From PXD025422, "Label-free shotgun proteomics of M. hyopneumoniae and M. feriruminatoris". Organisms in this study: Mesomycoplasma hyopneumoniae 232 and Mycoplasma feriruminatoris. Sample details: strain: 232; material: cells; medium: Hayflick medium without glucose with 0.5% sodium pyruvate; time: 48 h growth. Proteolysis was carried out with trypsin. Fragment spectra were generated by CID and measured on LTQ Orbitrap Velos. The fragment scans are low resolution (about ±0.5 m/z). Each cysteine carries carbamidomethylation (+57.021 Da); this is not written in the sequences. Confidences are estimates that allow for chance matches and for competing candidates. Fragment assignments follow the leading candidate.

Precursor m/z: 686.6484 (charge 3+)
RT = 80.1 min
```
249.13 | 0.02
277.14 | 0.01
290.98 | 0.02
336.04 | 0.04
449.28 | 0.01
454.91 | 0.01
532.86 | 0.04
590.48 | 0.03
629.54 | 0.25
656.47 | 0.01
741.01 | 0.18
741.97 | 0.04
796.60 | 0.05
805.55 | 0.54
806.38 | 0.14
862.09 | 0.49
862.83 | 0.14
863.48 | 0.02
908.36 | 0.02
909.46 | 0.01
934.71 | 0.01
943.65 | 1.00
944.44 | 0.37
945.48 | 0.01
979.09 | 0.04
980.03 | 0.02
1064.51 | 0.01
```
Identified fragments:
336.04  b3
449.28  b4
532.86  y8^2+
590.48  y9^2+
629.54  y14^3+
741.01  y11^2+
796.60  y12-H2O^2+
805.55  y12^2+
862.09  y13^2+
908.36  y7
909.46  y7 isotope
943.65  y14^2+
979.09  y15^2+
1064.51  y8
Proposed sequence: TAYLEDWDRPEFMQEK
Assignment confidence: very strong, 99%
Formula: C92H132N22O30S; Error: +1.6 ppm; Cleavages seen: 8 of 15; Species: Mesomycoplasma hyopneumoniae; Neutral mass: 2056.923 Da